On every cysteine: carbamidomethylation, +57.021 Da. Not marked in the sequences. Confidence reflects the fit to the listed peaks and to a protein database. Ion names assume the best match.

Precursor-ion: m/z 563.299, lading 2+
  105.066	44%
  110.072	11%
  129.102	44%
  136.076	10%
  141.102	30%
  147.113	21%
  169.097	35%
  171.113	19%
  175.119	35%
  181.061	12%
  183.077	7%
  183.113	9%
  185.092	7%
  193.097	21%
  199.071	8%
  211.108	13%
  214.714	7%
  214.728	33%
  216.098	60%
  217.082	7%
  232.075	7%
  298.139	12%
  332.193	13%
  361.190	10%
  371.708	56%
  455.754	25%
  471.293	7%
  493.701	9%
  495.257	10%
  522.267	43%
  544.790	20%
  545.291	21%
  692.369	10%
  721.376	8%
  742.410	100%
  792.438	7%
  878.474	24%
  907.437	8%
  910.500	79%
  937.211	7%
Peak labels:
- 129.102: y(1)-H2O
- 147.113: y(1)
- 199.071: b(2)-NH3
- 216.098: b(2)
- 371.708: y(7)²⁺
- 455.754: y(9)²⁺
- 471.293: y(4)
- 742.410: y(7)
- 910.500: y(9)
Leading candidate: SQPAPSSPVQK
Match probability: 0.90
Modifications: none
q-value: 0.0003
Neutral mass: 1124.583 Da
Order taken from the database: S1-Q2, P3-A4, P5-S7, P8-Q10

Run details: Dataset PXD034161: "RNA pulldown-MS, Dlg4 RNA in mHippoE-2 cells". Taxon: Mus musculus. The study seeks RNA-binding proteins that prefer m6A-modified RNA, using a biotinylated RNA bait from a known m6A site in the Dlg4 (PSD-95) mRNA 3'-UTR. Lysates of a mouse hippocampal cell line were pulled down with m6A-RNA, unmodified A-RNA or no RNA, and the eluates were compared by proteomics. Sample details: strain: mHippoE-2; material: hippocampal cell line lysate; extract: RNA pulldown, streptavidin-agarose, biotin elution. The peptides come from proteins digested with trypsin. Acquisition instrument: Q Exactive HF.